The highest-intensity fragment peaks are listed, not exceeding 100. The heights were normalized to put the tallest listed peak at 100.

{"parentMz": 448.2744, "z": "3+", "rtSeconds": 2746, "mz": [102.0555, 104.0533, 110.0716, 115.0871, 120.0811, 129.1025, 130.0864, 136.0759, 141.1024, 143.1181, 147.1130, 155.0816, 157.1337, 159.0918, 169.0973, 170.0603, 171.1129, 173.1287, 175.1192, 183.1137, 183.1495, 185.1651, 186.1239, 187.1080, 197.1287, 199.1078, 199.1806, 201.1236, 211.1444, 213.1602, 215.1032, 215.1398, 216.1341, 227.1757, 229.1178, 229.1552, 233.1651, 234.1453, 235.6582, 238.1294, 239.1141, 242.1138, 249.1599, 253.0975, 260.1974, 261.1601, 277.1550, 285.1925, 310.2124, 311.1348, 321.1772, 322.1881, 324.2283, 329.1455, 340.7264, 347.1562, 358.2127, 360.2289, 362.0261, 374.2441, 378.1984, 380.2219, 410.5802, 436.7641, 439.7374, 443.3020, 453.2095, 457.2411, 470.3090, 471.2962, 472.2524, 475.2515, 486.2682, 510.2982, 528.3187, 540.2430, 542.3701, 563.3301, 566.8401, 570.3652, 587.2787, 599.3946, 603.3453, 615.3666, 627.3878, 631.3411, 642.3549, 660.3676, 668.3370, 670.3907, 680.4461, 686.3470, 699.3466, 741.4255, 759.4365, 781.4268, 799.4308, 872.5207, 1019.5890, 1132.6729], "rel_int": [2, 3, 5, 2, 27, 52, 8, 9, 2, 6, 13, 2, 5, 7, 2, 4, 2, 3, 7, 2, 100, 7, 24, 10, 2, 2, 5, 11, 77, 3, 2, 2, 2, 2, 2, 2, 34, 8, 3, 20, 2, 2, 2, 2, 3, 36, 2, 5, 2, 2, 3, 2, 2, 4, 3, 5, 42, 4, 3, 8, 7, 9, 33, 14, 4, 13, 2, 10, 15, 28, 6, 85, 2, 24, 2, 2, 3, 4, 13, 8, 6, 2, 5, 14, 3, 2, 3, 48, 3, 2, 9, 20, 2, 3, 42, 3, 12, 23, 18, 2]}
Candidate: IPLFLVGKPGSSK
Match probability: 99%
PTMs: none | Monoisotopic mass: 1341.8020 Da | Precursor error: -0.5 ppm | Explained intensity: 79% | Cleavages seen: 12 of 12 | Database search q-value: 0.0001 | Measured neutral mass: 1341.801 Da | Order taken from the database: none
Interpreted peaks:
mz,ion
120.0811,imm F
129.1025,y1-H2O
130.0864,y1-NH3
147.1130,y1
155.0816,int(PG)
183.1495,a2
185.1651,int(LV-CO)
186.1239,int(GK)
211.1444,b2
213.1602,int(LV)
216.1341,y2-H2O
233.1651,int(LF-CO)
234.1453,y2
238.1294,y5(2+)
242.1138,int(PGS)
261.1601,int(LF)
285.1925,int(VGK)
321.1772,y3
324.2283,b3
329.1455,int(PGSS)
358.2127,int(PLF)
360.2289,int(FLV)
374.2441,int(LFL)
378.1984,y4
380.2219,y8(2+)
410.5802,y12(3+)
436.7641,y9(2+)
443.3020,a4
457.2411,y5-H2O
471.2962,b4
475.2515,y5
510.2982,y10(2+)
566.8401,y11(2+)
570.3652,int(PLFLV)
603.3453,y6
615.3666,y12(2+)
627.3878,int(PLFLVG)
642.3549,y7-H2O
660.3676,y7
741.4255,y8-H2O
759.4365,y8
872.5207,y9
1019.5890,y10
1132.6729,y11

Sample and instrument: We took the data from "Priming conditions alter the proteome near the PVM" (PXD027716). Sample species: Mus musculus. Recorded for this sample: strain: T. gondii ME49 expressing GFP and luciferase; material: bone marrow-derived dendritic cells; treatment: Toxoplasma gondii infection; time: 2 h post-infection. The digest was prepared with trypsin. MS instrument: Q Exactive HF | fragmentation: HCD.